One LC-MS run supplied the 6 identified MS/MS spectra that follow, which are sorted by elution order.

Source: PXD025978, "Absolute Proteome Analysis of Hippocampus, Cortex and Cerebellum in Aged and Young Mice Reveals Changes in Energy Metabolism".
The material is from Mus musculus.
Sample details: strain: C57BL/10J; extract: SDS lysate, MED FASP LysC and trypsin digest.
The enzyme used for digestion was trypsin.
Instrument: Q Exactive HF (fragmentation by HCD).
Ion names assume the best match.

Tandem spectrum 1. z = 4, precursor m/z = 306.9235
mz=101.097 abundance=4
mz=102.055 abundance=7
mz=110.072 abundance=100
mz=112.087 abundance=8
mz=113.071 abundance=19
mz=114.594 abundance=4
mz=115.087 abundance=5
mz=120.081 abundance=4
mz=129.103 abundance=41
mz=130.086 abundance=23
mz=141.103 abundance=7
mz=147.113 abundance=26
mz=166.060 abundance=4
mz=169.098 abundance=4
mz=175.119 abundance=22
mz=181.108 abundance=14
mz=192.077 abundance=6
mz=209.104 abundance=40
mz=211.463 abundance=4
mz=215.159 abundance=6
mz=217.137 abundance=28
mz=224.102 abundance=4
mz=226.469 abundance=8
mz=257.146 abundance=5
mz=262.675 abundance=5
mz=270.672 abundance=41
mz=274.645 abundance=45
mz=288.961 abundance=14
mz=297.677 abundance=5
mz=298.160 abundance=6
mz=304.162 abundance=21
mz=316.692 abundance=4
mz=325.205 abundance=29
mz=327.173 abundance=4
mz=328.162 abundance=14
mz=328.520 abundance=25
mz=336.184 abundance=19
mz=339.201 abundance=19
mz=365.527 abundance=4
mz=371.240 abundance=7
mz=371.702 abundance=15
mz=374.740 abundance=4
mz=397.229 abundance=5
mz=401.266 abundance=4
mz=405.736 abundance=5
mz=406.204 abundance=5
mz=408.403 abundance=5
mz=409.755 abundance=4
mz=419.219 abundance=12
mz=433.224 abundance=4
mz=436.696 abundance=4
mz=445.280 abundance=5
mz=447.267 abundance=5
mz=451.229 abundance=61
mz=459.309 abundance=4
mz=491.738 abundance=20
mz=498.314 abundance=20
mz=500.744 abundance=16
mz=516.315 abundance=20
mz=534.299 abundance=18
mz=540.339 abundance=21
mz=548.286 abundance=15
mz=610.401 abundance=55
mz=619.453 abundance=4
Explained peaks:
m/z 175.119: y1
m/z 304.162: y2
m/z 451.229: y3
m/z 548.286: y4
m/z 274.645: y4^2
m/z 540.339: b4
m/z 270.672: b4^2
m/z 339.201: b5^2
m/z 226.469: b5^3
m/z 433.224: y3-H2O
m/z 102.055: immonium E
m/z 110.072: immonium H
m/z 112.087: immonium R-NH3
m/z 120.081: immonium F
Call: RVQRHPFER
ID confidence: 99%
PTMs: none; Bonds covered: 5 of 8; Observed mass: 1223.665 Da

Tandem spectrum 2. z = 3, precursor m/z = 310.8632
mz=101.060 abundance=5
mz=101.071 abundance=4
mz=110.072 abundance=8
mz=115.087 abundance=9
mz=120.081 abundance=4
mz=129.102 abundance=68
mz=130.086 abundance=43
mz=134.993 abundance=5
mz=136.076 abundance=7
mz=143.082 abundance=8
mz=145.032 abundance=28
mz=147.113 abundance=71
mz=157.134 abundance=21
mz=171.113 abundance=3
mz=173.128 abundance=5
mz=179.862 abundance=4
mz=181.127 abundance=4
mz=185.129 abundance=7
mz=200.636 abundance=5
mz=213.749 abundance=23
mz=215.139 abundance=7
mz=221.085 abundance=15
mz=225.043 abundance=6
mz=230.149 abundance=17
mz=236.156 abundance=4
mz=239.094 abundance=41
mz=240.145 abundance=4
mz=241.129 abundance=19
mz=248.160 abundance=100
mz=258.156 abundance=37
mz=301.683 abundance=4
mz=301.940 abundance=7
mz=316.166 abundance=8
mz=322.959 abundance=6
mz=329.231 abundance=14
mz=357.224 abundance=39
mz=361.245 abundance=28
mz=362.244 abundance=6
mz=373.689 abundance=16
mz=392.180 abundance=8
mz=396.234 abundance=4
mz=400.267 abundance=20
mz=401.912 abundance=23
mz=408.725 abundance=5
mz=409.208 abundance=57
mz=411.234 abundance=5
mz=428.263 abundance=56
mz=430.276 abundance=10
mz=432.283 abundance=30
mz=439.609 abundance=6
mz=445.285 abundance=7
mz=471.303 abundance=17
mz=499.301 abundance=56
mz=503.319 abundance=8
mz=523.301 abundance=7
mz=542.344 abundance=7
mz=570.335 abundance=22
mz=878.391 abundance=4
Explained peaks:
m/z 147.113: y1
m/z 248.160: y2
m/z 361.245: y3
m/z 181.127: y3^2
m/z 432.283: y4
m/z 503.319: y5
m/z 258.156: b2
m/z 357.224: b3
m/z 428.263: b4
m/z 499.301: b5
m/z 570.335: b6
m/z 129.102: y1-H2O
m/z 130.086: y1-NH3
m/z 230.149: y2-H2O
m/z 240.145: b2-H2O
m/z 241.129: b2-NH3
m/z 411.234: b4-NH3
m/z 329.231: a3
m/z 400.267: a4
m/z 471.303: a5
m/z 542.344: a6
m/z 115.087: internal-AA-CO
m/z 143.082: internal-AA
m/z 157.134: internal-AI-CO
m/z 171.113: internal-VA
m/z 185.129: internal-AI
m/z 215.139: internal-IT
Call: TRVAAAITK
ID confidence: 99%
PTMs: none; Bonds covered: 7 of 8; Observed mass: 929.568 Da

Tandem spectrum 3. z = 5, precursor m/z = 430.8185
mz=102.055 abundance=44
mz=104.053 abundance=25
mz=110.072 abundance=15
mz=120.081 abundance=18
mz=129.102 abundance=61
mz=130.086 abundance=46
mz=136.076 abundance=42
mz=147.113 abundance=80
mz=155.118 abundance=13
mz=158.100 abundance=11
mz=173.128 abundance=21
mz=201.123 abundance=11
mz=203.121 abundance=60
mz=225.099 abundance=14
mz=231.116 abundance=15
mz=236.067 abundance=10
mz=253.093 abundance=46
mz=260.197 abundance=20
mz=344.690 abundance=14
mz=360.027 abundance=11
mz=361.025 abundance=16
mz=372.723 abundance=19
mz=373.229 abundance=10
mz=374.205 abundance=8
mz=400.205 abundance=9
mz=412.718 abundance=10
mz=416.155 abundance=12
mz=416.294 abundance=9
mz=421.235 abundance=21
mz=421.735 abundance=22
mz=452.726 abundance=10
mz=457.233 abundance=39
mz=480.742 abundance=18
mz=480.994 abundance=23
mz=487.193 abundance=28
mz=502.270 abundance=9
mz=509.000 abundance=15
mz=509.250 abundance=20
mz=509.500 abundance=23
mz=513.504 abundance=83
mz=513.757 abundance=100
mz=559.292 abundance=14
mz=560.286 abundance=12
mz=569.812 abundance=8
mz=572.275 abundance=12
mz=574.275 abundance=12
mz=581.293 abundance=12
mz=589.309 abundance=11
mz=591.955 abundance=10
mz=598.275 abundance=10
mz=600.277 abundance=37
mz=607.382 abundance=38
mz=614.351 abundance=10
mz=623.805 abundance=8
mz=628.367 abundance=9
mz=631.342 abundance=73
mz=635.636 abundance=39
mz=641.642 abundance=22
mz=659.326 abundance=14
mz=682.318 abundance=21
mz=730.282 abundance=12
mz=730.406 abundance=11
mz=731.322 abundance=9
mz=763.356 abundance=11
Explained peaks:
m/z 147.113: y1
m/z 589.309: y5
m/z 344.690: y6^2
m/z 452.726: y8^2
m/z 574.275: y10^2
m/z 231.116: b2
m/z 502.270: b8^2
m/z 559.292: b9^2
m/z 129.102: y1-H2O
m/z 130.086: y1-NH3
m/z 572.275: y5-NH3
m/z 400.205: y7-H2O^2
m/z 203.121: a2
m/z 102.055: immonium E
m/z 104.053: immonium M
m/z 120.081: immonium F
Call: VMCRFRPLNESEVNRGDK
ID confidence: 90%
PTMs: none; Bonds covered: 7 of 17; Observed mass: 2149.056 Da

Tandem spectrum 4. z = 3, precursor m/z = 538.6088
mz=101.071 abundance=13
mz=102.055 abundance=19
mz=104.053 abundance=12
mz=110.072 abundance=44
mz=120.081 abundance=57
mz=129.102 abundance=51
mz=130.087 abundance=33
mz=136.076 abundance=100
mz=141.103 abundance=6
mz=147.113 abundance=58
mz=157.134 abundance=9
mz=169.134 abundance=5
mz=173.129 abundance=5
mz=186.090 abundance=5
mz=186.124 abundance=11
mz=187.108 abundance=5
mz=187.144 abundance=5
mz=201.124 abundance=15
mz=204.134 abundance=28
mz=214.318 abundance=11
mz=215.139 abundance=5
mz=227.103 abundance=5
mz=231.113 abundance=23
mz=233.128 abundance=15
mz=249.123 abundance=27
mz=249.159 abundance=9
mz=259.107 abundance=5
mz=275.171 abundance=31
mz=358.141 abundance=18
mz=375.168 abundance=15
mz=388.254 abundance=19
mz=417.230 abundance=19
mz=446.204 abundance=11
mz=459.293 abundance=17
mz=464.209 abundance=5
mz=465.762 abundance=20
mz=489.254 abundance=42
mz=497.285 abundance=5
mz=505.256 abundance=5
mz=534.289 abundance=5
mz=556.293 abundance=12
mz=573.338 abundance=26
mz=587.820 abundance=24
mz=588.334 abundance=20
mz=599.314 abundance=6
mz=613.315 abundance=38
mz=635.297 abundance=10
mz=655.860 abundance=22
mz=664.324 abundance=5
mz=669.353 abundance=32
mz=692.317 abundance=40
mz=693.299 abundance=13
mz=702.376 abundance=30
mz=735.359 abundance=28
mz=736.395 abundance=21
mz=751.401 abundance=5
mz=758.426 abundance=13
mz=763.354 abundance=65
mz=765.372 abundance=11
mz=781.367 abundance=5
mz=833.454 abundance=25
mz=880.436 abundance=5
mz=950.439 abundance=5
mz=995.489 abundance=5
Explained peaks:
m/z 147.113: y1
m/z 204.134: y2
m/z 275.171: y3
m/z 388.254: y4
m/z 459.293: y5
m/z 573.338: y6
m/z 736.395: y7
m/z 833.454: y8
m/z 417.230: y8^2
m/z 587.820: y12^2
m/z 669.353: y13^2
m/z 781.367: b7
m/z 129.102: y1-H2O
m/z 130.087: y1-NH3
m/z 186.124: y2-H2O
m/z 187.108: y2-NH3
m/z 259.107: b2-H2O
m/z 635.297: b5-H2O
m/z 692.317: b6-H2O
m/z 693.299: b6-NH3
m/z 763.354: b7-H2O
m/z 102.055: a1
m/z 249.123: a2
m/z 375.168: internal-PYN
m/z 446.204: internal-APYN
m/z 120.081: immonium F
m/z 136.076: immonium Y
Call: EFYGRGAPYNALAGK
ID confidence: 99%
PTMs: none; Bonds covered: 10 of 14; Observed mass: 1612.805 Da

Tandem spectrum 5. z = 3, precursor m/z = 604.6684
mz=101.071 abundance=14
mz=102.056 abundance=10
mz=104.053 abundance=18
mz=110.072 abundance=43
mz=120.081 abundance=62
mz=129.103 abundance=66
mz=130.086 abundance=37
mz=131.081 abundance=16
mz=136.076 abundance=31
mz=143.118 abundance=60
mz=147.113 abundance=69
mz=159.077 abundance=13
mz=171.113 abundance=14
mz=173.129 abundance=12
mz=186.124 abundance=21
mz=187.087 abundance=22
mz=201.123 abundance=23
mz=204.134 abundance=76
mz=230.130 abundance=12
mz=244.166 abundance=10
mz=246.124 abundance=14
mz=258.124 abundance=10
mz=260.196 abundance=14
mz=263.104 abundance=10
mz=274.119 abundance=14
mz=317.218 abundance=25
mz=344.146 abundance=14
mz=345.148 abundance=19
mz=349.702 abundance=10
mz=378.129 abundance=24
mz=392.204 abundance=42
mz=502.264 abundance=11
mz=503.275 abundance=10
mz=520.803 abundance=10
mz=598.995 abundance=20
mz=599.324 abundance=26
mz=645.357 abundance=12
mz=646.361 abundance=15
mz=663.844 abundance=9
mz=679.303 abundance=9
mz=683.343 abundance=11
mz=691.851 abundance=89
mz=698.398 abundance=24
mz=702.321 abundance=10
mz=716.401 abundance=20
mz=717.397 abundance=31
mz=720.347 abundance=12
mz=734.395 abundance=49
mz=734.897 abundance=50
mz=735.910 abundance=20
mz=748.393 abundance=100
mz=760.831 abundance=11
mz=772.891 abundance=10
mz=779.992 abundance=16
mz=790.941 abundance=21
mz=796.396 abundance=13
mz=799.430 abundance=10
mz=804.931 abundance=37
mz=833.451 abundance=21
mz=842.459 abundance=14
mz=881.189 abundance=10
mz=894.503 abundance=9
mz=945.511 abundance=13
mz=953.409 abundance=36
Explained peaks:
m/z 147.113: y1
m/z 204.134: y2
m/z 317.218: y3
m/z 244.166: y5^2
m/z 392.204: b6^2
m/z 691.851: b12^2
m/z 748.393: b13^2
m/z 804.931: b14^2
m/z 833.451: b15^2
m/z 129.103: y1-H2O
m/z 130.086: y1-NH3
m/z 186.124: y2-H2O
m/z 683.343: b12-NH3^2
m/z 598.995: p-NH3^3
m/z 143.118: internal-GL-CO
m/z 171.113: internal-GL
m/z 263.104: internal-FD
m/z 344.146: internal-DEV
m/z 101.071: immonium Q
m/z 102.056: immonium E
m/z 110.072: immonium H
m/z 120.081: immonium F
m/z 599.324: p-NH3^3 13C
Call: HRARFDEVVSQGLLGK
ID confidence: 90%
PTMs: none; Bonds covered: 6 of 15; Observed mass: 1810.983 Da

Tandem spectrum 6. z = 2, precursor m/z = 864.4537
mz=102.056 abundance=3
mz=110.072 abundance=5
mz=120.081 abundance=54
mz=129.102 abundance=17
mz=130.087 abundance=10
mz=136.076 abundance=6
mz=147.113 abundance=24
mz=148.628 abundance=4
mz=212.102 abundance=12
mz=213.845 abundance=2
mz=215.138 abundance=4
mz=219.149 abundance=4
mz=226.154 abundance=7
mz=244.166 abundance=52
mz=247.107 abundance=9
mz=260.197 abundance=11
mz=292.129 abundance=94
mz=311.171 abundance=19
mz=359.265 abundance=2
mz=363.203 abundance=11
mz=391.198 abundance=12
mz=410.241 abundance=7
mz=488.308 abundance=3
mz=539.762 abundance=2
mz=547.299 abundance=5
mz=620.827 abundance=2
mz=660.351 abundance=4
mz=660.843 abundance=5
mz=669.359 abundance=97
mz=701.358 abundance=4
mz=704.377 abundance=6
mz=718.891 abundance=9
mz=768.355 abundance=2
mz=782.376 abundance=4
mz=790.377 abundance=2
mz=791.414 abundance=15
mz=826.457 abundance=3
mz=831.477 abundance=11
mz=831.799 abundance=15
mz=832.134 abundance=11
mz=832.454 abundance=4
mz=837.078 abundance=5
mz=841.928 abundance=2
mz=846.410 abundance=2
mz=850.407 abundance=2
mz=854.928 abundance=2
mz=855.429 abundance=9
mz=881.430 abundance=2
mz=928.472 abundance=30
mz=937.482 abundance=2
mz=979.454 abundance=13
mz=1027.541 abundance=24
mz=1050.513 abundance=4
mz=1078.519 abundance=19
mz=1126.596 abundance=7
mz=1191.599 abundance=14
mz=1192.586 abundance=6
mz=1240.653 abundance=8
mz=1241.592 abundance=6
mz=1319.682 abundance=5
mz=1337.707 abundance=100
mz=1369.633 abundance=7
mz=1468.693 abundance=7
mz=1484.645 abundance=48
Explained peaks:
m/z 147.113: y1
m/z 260.197: y2
m/z 359.265: y3
m/z 488.308: y4
m/z 704.377: y6
m/z 791.414: y7
m/z 928.472: y8
m/z 1027.541: y9
m/z 1240.653: y11
m/z 620.827: y11^2
m/z 1337.707: y12
m/z 669.359: y12^2
m/z 718.891: y13^2
m/z 292.129: b3
m/z 391.198: b4
m/z 701.358: b7
m/z 937.482: b9
m/z 1369.633: b13
m/z 1468.693: b14
m/z 129.102: y1-H2O
m/z 130.087: y1-NH3
m/z 660.351: y12-H2O^2
m/z 660.843: y12-NH3^2
m/z 363.203: a4
m/z 212.102: internal-PN
m/z 311.171: internal-VPN
m/z 410.241: internal-VPNV
m/z 547.299: internal-PNVVH
m/z 102.056: immonium E
m/z 110.072: immonium H
m/z 120.081: immonium F
Call: SGFVPNVVHSSEEVIK
ID confidence: 99%
PTMs: none; Bonds covered: 11 of 15; Observed mass: 1726.893 Da